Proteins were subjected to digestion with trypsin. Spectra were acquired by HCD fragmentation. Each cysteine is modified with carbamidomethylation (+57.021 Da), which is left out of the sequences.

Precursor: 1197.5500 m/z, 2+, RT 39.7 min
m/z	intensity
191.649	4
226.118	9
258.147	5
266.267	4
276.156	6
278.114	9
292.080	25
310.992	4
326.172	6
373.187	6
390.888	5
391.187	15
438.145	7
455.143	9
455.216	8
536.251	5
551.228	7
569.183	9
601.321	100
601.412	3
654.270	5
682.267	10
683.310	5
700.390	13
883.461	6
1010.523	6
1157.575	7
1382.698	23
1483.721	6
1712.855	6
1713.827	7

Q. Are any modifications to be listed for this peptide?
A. No modifications to list.

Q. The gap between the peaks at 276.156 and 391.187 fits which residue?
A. The separation is 115.031, consistent with aspartate (D) at residue mass 115.027.

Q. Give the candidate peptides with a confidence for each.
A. MCYNINDTPQFYFVPLDEK, 0.99

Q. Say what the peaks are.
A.
226.12,internal PQ
258.15,y2-H2O
276.16,y2
278.11,internal YN
292.08,b2
326.17,internal PLD
373.19,internal PQF
391.19,y3
438.15,internal CYN
455.14,b3
455.22,internal PLDE
536.25,internal PQFY
551.23,internal CYNI
569.18,b4
601.32,y5
682.27,b5
700.39,y6
1010.52,y8
1157.58,y9
1382.70,y11

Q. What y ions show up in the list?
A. y2, y3, y5, y6, y8, y9 and y11.